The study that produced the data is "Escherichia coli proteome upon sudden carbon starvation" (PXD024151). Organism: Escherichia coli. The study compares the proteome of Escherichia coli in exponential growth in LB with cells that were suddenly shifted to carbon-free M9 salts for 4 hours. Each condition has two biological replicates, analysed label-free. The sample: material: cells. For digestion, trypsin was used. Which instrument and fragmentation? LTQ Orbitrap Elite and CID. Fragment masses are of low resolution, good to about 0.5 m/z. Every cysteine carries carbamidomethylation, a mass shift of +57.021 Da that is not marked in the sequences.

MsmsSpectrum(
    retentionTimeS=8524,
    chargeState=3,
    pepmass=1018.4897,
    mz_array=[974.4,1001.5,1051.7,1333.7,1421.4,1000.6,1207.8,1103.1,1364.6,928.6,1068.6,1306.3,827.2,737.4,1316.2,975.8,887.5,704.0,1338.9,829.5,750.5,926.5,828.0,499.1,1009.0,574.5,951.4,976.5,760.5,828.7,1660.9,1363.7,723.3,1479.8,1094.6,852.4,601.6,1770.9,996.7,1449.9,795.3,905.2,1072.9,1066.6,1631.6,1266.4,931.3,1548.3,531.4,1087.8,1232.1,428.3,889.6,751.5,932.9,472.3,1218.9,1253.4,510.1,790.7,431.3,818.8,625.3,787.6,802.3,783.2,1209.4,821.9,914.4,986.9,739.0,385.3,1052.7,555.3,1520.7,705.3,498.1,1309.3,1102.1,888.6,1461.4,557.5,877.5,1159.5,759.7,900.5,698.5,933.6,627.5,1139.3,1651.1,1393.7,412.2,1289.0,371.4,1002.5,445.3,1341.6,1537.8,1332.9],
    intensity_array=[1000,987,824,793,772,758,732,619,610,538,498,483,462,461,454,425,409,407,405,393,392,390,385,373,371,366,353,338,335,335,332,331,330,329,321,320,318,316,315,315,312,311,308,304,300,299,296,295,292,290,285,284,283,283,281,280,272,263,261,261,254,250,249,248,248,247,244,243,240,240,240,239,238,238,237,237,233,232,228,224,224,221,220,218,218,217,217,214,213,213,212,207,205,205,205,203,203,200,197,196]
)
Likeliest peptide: IVDDMFETMYAEEGIGLAATQVDIHQ[+0.9840]R - 40%; IVDDMFETMYAEEGIGLAATQ[+0.9840]VDIHQR - 30%; IVDDMFETMYAEEGIGLAATQVDIHQR with an M+1 precursor - 5%; other - 25%
Neutral mass: 3052.447 Da
Peak annotations, taking the likeliest candidate: y9 (1068.6) | y14 (1479.8) | y17^2 (905.2) | y18^2 (986.9) | y23^2 (1306.3) | y24^2 (1363.7) | y25^2 (1421.4) | b8 (951.4) | b14 (1631.6)